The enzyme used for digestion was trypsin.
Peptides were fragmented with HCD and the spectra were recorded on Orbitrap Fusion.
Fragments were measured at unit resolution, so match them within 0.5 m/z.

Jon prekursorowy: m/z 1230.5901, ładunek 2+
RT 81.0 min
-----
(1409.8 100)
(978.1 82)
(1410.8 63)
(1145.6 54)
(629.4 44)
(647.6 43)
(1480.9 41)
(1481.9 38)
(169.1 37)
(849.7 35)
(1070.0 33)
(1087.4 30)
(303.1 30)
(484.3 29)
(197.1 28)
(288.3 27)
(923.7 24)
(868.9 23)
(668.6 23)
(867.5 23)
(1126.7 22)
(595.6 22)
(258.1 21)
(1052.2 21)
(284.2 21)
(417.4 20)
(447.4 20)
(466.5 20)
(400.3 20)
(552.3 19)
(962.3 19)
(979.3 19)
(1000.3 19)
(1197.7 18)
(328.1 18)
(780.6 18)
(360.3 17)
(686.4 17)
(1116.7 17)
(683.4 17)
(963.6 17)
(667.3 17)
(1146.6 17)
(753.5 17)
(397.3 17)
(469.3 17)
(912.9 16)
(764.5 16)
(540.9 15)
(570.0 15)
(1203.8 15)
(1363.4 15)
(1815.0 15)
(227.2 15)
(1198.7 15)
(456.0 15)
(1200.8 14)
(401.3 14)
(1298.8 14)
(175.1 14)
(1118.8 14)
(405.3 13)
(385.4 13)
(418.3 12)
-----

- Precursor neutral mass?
  It comes to 2459.166 Da, via (m/z − 1.00728) × 2.

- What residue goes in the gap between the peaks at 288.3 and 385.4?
  The match is proline (P): gap 97.1, residue mass 97.1.

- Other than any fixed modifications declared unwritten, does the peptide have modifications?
  No, nothing to report.

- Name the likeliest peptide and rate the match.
  SLSPVYGYIAPDAPAEAYYEQR (99%)

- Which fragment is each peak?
  175.1 → y1
303.1 → y2
595.6 → y4
1126.7 → y9
1197.7 → y10
1409.8 → y12
1480.9 → y13
1087.4 → y19²⁺
288.3 → b3
385.4 → b4
484.3 → b5
647.6 → b6
867.5 → b8
466.5 → b5-H2O
629.4 → b6-H2O
686.4 → b7-H2O
849.7 → b8-H2O
1198.7 → y10 isotope
1410.8 → y12 isotope
1481.9 → y13 isotope

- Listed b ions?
  b3, b4, b5, b6 and b8.

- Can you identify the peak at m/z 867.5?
  m/z 867.5 is due to b8, that is, the first 8 residues (SLSPVYGY), charge 1+.

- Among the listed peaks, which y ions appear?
  y1, y2, y4, y9, y10, y12, y13 and y19.

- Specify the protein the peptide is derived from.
  Uncharacterized protein (KEC54_16815, A0AAX3WBB8), residues 130 to 151 (shared; other genes: 1).